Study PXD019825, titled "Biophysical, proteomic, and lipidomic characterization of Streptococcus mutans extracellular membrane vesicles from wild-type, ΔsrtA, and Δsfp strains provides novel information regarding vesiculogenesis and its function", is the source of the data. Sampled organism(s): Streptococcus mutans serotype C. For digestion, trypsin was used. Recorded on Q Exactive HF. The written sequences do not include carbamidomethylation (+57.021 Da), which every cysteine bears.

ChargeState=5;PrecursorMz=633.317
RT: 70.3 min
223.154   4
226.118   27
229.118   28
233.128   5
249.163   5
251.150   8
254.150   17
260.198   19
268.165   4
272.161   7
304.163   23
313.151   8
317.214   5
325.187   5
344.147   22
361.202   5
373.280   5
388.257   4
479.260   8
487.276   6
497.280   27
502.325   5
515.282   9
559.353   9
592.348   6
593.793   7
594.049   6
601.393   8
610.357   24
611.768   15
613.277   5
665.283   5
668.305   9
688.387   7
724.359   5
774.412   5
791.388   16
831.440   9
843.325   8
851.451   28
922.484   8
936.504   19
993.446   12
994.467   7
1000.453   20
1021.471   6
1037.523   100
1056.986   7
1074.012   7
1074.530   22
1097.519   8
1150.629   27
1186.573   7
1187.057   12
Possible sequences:
- IATAGTLYPQSYHDDHNKLTGYDVEILK (strong)
Explained intensity: 35% | Backbone bonds with an ion: 9 of 27 | Source protein: Transporter substrate-binding domain-containing protein (IGS65_002235, A0AAX1K3N5) | Position in protein: 43-70 | Organism: Streptococcus mutans
Matched peaks: 1150.629 y10; 497.280 b6-H2O; 610.357 b7-H2O; 344.147 internal DVE; 936.504 y8; 260.198 y2; 254.150 internal GTL-H2O; 791.388 y20+++; 515.282 b6; 601.393 y5; 313.151 internal PQS; 1186.573 y20++; 688.387 y12-NH3++; 1074.012 y18++; 272.161 internal GTL; 613.277 internal PQSYH; 502.325 y4; 373.280 y3; 268.165 b3-H2O